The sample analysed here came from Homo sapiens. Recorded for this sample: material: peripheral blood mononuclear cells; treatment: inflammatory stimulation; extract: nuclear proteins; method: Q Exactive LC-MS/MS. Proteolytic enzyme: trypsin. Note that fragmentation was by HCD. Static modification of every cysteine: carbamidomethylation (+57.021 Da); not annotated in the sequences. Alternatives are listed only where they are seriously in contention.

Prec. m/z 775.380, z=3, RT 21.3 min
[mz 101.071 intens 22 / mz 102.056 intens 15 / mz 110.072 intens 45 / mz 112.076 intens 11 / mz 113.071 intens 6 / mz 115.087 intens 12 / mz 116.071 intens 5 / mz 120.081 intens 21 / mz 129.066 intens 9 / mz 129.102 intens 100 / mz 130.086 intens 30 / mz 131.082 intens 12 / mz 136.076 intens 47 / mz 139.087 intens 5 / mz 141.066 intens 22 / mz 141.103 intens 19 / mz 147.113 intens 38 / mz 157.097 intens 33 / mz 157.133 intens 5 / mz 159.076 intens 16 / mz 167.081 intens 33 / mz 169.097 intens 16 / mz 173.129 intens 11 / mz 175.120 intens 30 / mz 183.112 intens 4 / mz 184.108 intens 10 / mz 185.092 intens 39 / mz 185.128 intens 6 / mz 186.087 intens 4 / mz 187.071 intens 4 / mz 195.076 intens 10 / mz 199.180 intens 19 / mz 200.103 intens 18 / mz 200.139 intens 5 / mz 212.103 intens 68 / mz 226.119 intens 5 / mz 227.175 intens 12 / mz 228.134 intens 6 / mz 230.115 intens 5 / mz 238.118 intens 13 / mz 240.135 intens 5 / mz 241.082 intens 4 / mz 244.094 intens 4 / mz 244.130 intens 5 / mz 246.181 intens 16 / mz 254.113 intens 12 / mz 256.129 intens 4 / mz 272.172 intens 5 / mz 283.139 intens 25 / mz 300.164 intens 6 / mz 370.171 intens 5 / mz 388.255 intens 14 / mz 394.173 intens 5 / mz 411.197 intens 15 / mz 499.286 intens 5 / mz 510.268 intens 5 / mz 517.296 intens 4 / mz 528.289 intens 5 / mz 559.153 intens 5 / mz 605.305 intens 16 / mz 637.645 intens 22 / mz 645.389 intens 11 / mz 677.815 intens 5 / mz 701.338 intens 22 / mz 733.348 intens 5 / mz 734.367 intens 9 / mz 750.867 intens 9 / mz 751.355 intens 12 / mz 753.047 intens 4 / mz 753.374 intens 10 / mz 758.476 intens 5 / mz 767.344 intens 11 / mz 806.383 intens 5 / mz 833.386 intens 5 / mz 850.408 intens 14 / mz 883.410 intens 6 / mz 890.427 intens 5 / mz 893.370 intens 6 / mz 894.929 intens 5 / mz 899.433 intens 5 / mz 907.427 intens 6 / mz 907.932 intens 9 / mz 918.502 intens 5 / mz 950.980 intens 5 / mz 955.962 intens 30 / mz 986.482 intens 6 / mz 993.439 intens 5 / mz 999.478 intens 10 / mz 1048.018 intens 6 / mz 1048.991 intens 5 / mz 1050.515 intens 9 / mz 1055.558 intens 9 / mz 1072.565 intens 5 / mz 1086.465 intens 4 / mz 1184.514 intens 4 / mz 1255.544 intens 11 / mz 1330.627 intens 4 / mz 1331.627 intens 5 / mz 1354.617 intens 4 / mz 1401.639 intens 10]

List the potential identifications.
ASAPSPNAQVACDHCLKEAAVK
Confidence: high

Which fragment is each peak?
- 101.071: immonium Q
- 102.056: immonium E
- 110.072: immonium H
- 129.102: y1-H2O
- 130.086: y1-NH3
- 131.082: a2
- 141.066: b2-H2O
- 147.113: y1
- 159.076: b2
- 212.103: b3-H2O
- 230.115: b3
- 238.118: internal-SAP-H2O
- 246.181: y2
- 256.129: internal-SAP
- 283.139: internal-PNA
- 370.171: internal-SPNA
- 388.255: y4
- 411.197: internal-PNAQ
- 499.286: y5-H2O
- 510.268: internal-PNAQV
- 517.296: y5
- 528.289: y9 2+
- 645.389: y6
- 701.338: y12 2+
- 750.867: y13 2+
- 758.476: y7
- 806.383: b9-H2O
- 850.408: y15 2+
- 907.427: y16 2+
- 907.932: y16 2+ iso1
- 918.502: y8
- 955.962: y17 2+
- 999.478: y18 2+
- 1048.018: y19 2+
- 1055.558: y9
- 1330.627: y11
- 1331.627: y11 iso1
- 1401.639: y12

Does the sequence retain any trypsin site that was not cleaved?
1 in total, after K17.

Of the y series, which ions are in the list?
y1, y2, y4, y5, y6, y7, y8, y9, y11, y12, y13, y15, y16, y17, y18 and y19.

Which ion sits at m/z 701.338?
m/z 701.338 is due to y12 2+, that is, the last 12 residues (ACDHCLKEAAVK), charge 2+.

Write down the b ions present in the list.
b2 and b3.